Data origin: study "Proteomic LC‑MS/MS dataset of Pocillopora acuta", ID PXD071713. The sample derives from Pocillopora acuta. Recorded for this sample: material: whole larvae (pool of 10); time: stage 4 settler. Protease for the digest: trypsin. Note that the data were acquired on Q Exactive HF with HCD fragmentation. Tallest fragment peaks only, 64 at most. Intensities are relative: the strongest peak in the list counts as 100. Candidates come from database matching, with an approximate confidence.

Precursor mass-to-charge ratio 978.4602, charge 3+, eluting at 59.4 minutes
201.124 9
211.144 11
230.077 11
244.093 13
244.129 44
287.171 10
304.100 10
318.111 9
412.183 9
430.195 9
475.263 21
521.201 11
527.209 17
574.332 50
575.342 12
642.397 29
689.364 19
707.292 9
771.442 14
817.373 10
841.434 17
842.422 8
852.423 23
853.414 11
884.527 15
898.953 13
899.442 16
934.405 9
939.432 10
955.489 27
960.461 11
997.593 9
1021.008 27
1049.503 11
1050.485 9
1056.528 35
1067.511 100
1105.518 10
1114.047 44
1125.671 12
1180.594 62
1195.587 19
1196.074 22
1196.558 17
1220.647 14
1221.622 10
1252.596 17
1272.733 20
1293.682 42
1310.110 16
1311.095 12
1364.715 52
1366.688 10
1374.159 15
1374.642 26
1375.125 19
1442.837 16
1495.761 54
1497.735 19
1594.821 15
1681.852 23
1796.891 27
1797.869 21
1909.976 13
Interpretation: SVGADNYDAMLDSVMALISQYDVGRDK
Certainty: 99%
PTMs: none; Monoisotopic mass: 2932.3583 Da; Mass error: +0.2 ppm; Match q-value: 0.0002; Measured neutral mass: 2932.359 Da; Order not fixed by the main ion series: S1-G3, S19-Q20, G24-K27
Peaks accounted for:
475.263: y4
574.332: y5
689.364: y6
852.423: y7
1067.511: y9
1180.594: y10
1293.682: y11
1364.715: y12
1495.761: y13
1594.821: y14
1681.852: y15
841.434: y15^2
1796.891: y16
898.953: y16^2
1909.976: y17
955.489: y17^2
1021.008: y18^2
1056.528: y19^2
1114.047: y20^2
1195.587: y21^2
1252.596: y22^2
1310.110: y23^2
244.129: b3
430.195: b5
707.292: b7
1049.503: y9-18
1050.485: y9-17
1105.518: y20-17^2
412.183: b5-18
527.209: b6-17
201.124: int. IS
230.077: int. DN
244.093: int. GAD
318.111: int. DAM
Another precursor seems to contribute: GLITQGLFQLLEPAVSIR [z=2] - y6 642.397, y7 771.442, y8 884.527, y10 1125.671, y11 1272.733, y13 1442.837